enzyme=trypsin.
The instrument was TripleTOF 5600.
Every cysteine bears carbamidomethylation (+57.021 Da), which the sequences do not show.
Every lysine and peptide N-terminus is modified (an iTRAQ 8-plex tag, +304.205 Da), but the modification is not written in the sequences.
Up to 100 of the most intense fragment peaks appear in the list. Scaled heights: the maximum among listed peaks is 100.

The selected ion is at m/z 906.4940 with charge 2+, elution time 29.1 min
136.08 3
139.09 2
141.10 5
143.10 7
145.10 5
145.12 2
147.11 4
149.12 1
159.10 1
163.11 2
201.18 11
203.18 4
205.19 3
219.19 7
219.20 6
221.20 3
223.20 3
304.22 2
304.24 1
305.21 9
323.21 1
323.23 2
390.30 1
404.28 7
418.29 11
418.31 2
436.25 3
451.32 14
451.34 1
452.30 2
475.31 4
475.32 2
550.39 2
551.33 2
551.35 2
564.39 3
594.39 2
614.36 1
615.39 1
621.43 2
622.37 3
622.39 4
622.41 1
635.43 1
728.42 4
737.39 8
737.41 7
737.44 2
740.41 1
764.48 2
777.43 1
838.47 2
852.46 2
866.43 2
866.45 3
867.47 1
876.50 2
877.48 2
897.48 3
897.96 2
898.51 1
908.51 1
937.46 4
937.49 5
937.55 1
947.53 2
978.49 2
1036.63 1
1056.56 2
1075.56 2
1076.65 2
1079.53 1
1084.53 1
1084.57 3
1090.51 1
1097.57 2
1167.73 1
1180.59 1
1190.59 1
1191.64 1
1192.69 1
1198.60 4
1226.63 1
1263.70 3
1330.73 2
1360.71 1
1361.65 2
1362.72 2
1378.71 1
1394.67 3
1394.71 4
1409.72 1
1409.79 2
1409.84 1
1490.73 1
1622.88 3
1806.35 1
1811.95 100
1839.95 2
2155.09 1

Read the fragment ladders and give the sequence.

Precursor (2+) at m/z 906.4940: neutral mass 1810.973 Da.

y series | from C-terminus | start H2O + H+ (19.018):
y1 451.32: +432.30 = K(+304.21)
y3 728.42: +277.10 = a gap that could be N + Y
y(n) 1075.56: +347.14 = a gap, left open
y(n) 1190.59: +115.03 = D
From the last y ion to the whole peptide (MH+): 621.39 = a gap, left open

The b series is read from the N-terminus and starts from a proton (1.007):
b1 418.29: +417.28 = L/I with the terminal +304.21
b2 475.32: +57.03 = G
b3 622.39: +147.07 = F
b4 737.41: +115.02 = D
b5 866.45: +129.04 = E
b6 937.49: +71.04 = A
b7 1084.57: +147.08 = F
b8 1198.60: +114.03 = N
b9 1361.65: +163.05 = Y
Delta mass, final b ion to full peptide (MH+ minus water): 432.32 = K(+304.21)

The peptide that matches is LGFDEAFNYK, with a calculated mass of 1810.972 Da. Caveat: nothing in these steps tells L from I.

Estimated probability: 99%
Fragment matches: 136.08: imm Y; 390.30: a1; 418.29: b1; 451.32: y1; 475.32: b2; 594.39: a3; 622.39: b3; 728.42: y3; 737.41: b4; 866.45: b5; 897.48: prec-18^2; 897.96: prec-17^2; 937.49: b6; 1056.56: a7; 1075.56: y6; 1084.57: b7; 1180.59: b8-18; 1190.59: y7; 1198.60: b8; 1361.65: b9; 1394.71: y9